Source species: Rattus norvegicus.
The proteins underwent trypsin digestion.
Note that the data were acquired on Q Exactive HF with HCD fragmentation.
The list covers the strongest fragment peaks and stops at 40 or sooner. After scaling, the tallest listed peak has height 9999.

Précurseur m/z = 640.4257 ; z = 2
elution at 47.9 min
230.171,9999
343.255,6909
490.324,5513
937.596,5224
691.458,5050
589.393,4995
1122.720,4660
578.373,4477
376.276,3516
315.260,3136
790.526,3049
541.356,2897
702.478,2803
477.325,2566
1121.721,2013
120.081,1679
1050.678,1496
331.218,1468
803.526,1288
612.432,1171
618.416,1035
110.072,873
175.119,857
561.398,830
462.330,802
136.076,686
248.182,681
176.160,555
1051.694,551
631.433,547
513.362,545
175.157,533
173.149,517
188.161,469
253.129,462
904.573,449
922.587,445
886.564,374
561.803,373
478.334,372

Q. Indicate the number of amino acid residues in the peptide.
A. A total of 7 residues.

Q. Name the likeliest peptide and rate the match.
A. [TMT6plex]-LFVLTTK[TMT6plex]
Estimated probability: 0.99

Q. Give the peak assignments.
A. 120.08 -> immonium F, 230.17 -> cleaved tag, 315.26 -> a_1, 343.26 -> b_1, 376.28 -> y_1, 462.33 -> a_2, 477.33 -> y_2, 490.32 -> b_2, 561.40 -> a_3, 578.37 -> y_3, 589.39 -> b_3, 691.46 -> y_4, 702.48 -> b_4, 790.53 -> y_5, 803.53 -> b_5, 886.56 -> b_6-18, 904.57 -> b_6, 937.60 -> y_6

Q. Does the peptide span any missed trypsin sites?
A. No missed cleavages.